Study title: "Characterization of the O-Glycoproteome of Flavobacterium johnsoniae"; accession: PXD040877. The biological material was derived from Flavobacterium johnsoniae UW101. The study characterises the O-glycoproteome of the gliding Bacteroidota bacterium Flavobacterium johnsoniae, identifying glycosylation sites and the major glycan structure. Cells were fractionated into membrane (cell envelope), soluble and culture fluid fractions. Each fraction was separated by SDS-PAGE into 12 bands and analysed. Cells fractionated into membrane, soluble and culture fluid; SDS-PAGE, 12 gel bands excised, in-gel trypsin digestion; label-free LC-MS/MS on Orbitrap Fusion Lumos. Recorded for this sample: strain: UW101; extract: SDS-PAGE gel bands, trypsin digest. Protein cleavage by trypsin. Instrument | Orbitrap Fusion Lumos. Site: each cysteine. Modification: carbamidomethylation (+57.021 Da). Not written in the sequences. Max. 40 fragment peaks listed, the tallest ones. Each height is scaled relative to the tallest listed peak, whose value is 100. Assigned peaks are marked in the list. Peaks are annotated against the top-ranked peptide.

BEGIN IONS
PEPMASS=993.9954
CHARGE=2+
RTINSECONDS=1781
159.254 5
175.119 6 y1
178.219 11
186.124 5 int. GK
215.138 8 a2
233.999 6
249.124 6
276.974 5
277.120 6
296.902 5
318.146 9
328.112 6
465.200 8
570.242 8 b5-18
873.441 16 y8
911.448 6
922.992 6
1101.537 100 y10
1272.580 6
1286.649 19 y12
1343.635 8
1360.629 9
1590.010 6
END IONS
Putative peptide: EIETDLGKPMPSTGNLER (uncertain, 60%)